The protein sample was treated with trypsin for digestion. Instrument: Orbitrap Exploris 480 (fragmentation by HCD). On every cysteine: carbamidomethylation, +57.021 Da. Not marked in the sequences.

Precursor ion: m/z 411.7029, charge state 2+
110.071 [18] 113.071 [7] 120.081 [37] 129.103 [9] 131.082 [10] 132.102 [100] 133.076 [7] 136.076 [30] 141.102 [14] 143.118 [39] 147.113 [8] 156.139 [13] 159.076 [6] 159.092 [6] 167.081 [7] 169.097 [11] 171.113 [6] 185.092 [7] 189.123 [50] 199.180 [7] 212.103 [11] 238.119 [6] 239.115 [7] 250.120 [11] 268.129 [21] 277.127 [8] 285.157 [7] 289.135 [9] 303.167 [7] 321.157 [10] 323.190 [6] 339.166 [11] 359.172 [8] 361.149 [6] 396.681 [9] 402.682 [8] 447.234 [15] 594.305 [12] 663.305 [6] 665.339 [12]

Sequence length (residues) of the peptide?
9 residues long.

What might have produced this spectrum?
* APSTYGGGL: 0.99

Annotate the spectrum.
132.10 -> y1+; 136.08 -> imm. Y; 141.10 -> a2+; 169.10 -> b2+; 171.11 -> y2-H2O+; 189.12 -> y2+; 238.12 -> b3-H2O+; 285.16 -> y4-H2O+; 303.17 -> y4+; 339.17 -> b4-H2O+

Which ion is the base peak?
That's y1+ at m/z 132.102, in other words the last residue (L), charge 1+.